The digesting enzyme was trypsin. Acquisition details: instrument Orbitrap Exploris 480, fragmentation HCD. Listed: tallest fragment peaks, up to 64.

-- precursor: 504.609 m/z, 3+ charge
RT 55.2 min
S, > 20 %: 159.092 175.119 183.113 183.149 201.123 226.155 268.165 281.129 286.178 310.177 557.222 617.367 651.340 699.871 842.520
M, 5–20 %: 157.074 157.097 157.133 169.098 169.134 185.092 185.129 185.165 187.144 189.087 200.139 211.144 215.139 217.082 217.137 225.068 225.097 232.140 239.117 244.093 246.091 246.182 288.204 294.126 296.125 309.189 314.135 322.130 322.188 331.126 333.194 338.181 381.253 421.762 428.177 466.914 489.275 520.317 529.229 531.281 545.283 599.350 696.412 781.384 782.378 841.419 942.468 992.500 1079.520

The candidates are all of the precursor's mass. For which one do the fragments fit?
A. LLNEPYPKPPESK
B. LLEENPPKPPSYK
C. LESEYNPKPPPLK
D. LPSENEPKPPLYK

D = LPSENEPKPPLYK.

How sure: 0.99
Interpreted peaks: 183.149 = a2; 211.144 = b2; 296.125 = int. PSE-H2O; 309.189 = y5++; 310.177 = y2; 314.135 = int. PSE; 331.126 = int. SEN; 421.762 = y7++; 428.177 = int. PSEN; 466.914 = y12+++; 520.317 = y4; 545.283 = b10++; 557.222 = int. PSENE; 617.367 = y5; 651.340 = y11++; 696.412 = int. PKPPLY; 699.871 = y12++; 842.520 = y7; 992.500 = b9